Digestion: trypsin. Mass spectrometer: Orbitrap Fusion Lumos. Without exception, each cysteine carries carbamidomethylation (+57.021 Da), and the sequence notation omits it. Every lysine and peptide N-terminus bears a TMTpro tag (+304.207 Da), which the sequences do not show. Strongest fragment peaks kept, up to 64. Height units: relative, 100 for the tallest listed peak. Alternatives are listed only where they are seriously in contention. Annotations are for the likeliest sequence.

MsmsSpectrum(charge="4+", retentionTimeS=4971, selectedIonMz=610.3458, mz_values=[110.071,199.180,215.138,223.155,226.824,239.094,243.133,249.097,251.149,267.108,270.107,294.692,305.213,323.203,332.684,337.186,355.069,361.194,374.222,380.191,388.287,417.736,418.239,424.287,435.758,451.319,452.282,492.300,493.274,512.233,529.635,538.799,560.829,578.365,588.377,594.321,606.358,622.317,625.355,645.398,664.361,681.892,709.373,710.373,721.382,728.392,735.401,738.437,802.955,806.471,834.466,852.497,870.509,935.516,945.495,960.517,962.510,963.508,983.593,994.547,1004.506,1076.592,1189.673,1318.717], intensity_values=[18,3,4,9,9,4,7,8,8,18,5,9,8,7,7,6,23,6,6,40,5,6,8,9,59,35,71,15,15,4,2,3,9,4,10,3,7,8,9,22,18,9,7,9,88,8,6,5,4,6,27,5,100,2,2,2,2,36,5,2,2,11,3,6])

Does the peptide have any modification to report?
None to report.

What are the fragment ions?
451.32 y1 +K
588.38 y2 +H
294.69 y2^2
645.40 y3 +G
323.20 y3^2
870.51 y5 +PQ
435.76 y5^2
983.59 y6 +I
492.30 y6^2
560.83 y7^2 +H
374.22 y7^3
625.36 y8^2 +E
681.89 y9^2 +I
738.44 y10^2 +L
802.96 y11^2 +E
452.28 b1 +F
664.36 b3 +PD
721.38 b4 +G
834.47 b5 +L
963.51 b6 +E
1076.59 b7 +L
1189.67 b8 +I
1318.72 b9 +E
728.39 b10^2 +H
945.50 b6-18
424.29 a1
806.47 a5
935.52 a6
215.14 int(LE-28)
223.16 int(HI-28)
243.13 int(LE)
249.10 int(EH-18)
251.15 int(HI)
267.11 int(EH)
270.11 int(PDG)
380.19 int(IEH)
493.27 int(LIEH)
512.23 int(PDGLE)
110.07 immonium H
305.21 intact tag

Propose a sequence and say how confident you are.
FPDGLELIEHIPQGHK
Probability: 99%

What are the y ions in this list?
y1, y2, y3, y5, y6, y7, y8, y9, y10 and y11.

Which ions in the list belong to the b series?
b1, b3, b4, b5, b6, b7, b8, b9 and b10.

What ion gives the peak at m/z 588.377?
m/z 588.377 is identified as y2, representing the last 2 residues (HK), charge 1+.

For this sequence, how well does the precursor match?
Error -3.0 ppm vs. calculated m/z 610.3476.